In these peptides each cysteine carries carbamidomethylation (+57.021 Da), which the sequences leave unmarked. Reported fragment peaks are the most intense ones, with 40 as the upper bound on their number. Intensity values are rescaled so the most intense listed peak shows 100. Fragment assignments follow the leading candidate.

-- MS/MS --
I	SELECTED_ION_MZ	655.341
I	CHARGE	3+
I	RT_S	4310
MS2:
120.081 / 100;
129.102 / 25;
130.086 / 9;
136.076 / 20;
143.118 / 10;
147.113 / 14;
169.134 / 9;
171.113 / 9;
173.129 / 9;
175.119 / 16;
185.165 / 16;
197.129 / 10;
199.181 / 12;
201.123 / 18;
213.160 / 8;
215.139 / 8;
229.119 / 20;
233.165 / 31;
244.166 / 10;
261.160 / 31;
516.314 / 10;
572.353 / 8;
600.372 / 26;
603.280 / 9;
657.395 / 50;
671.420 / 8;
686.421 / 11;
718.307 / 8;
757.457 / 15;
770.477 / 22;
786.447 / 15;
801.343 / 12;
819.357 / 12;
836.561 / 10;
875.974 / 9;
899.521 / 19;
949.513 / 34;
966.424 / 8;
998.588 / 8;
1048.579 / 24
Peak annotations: 147.11 y1 | 600.37 y6 | 657.40 y7 | 770.48 y8 | 899.52 y9 | 998.59 y10 | 603.28 b6 | 718.31 b7 | 819.36 b8 | 966.42 b9 | 129.10 y1-H2O | 130.09 y1-NH3 | 215.14 y4-NH3^2+ | 197.13 b2-CH4SO | 801.34 b8-H2O | 143.12 int(LG-CO) | 171.11 int(LG) | 185.17 int(VL-CO) | 201.12 int(VE-CO) | 213.16 int(VL) | 229.12 int(VE) | 120.08 immonium F
Peptide matches:
* M(+15.99)LADGVDTFVELGPGSVLK [almost certain, 99%]
Calculated mass: 1962.9972 Da; Matched intensity: 60%; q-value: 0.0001; From protein: Malonyl CoA-acyl carrier protein transacylase (fabD, A0A857DMF9); Protein positions: 264-282; Precursor neutral mass: 1963.001 Da; Stretches of unproven order: M1-V6, P14-L18
Apparently also in the isolation window: IFVYDVLNAVR (2+, m/z 654.87): 175.12 y1 | 261.16 b2 | 572.35 y5 | 671.42 y6 | 786.45 y7 | 949.51 y8 | 1048.58 y9

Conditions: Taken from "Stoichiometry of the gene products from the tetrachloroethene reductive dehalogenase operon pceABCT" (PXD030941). Taxon: Dehalobacter restrictus. Protein digestion was performed with trypsin. Setup: Orbitrap Exploris 480, HCD.